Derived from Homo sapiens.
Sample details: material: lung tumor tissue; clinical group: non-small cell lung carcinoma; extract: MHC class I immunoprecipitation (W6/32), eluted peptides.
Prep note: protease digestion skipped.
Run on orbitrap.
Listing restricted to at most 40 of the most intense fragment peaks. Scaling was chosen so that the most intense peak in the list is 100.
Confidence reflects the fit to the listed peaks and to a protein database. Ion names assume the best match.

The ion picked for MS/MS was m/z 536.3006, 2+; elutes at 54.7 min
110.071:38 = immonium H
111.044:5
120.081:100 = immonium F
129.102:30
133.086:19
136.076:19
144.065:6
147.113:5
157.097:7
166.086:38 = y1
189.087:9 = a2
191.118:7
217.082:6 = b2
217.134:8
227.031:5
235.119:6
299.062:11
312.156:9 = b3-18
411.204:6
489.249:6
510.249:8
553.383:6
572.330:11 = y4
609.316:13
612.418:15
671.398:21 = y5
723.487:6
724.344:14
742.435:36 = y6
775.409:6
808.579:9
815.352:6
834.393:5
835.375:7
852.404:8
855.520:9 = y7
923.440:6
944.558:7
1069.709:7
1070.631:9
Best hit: DTLAVIRHF
ID confidence: 0.99
Modifications: none
Theoretical neutral mass: 1070.5873 Da
Backbone bonds with an ion: 5 of 8
Protein match: Membrane-associated guanylate kinase, WW and PDZ domain-containing protein 3 (MAGI3, Q5TCQ9)
Protein positions: 86-94
Species: Homo sapiens
Observed mass: 1070.587 Da
Residues whose order the peaks leave open: D1-T2, I6-H8
Another precursor seems to contribute: FAQDVGRMF (2+), giving y4 (510.25), y5 (609.32), y6 (724.34), y7 (852.40), y8 (923.44)